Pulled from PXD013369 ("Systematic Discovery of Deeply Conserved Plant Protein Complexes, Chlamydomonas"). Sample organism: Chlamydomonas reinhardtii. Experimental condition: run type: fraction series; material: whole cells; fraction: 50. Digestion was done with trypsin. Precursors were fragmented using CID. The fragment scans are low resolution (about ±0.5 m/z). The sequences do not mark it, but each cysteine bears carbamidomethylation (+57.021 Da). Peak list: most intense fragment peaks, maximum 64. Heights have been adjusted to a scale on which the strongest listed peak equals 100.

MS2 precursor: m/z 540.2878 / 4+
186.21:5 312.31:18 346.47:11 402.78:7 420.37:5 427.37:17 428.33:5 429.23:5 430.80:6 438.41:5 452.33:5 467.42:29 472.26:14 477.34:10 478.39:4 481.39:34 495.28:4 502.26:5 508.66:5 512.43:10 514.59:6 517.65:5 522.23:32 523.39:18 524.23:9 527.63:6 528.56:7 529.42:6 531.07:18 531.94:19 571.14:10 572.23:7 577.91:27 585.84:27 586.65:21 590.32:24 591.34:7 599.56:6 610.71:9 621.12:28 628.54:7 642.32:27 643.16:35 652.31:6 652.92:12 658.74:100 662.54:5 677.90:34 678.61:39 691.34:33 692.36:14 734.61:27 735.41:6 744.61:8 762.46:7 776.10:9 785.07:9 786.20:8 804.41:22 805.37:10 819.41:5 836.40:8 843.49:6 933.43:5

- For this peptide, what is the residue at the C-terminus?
  Arginine [R].

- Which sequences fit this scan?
  GKIEIRPMMNIALTYDHR (99%)

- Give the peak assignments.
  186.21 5 b2
312.31 18 y2
346.47 11 y5++
402.78 7 y6++
420.37 5 ?
427.37 17 y3
428.33 5 ?
429.23 5 ?
430.80 6 ?
438.41 5 y7++
452.33 5 ?
467.42 29 ?
472.26 14 ?
477.34 10 ?
478.39 4 ?
481.39 34 ?
495.28 4 ?
502.26 5 ?
508.66 5 ?
512.43 10 ?
514.59 6 ?
517.65 5 ?
522.23 32 ?
523.39 18 ?
524.23 9 ?
527.63 6 ?
528.56 7 ?
529.42 6 ?
531.07 18 ?
531.94 19 ?
571.14 10 ?
572.23 7 ?
577.91 27 ?
585.84 27 b10++
586.65 21 ?
590.32 24 y4
591.34 7 y4 M+1
599.56 6 ?
610.71 9 ?
621.12 28 ?
628.54 7 ?
642.32 27 b11++
643.16 35 ?
652.31 6 ?
652.92 12 ?
658.74 100 y16+++
662.54 5 ?
677.90 34 b12++
678.61 39 ?
691.34 33 y5
692.36 14 y5 M+1
734.61 27 b13++
735.41 6 ?
744.61 8 ?
762.46 7 ?
776.10 9 b14-H2O++
785.07 9 b14++
786.20 8 ?
804.41 22 y6
805.37 10 y6 M+1
819.41 5 ?
836.40 8 ?
843.49 6 ?
933.43 5 ?

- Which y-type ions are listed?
  y2, y3, y4, y5, y6, y7 and y16.

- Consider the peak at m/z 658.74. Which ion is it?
  The signal at m/z 658.74 is annotated y16+++: the last 16 residues (IEIRPMMNIALTYDHR), charge 3+.

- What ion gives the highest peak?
  m/z 658.74, ion y16+++, the last 16 residues (IEIRPMMNIALTYDHR), charge 3+.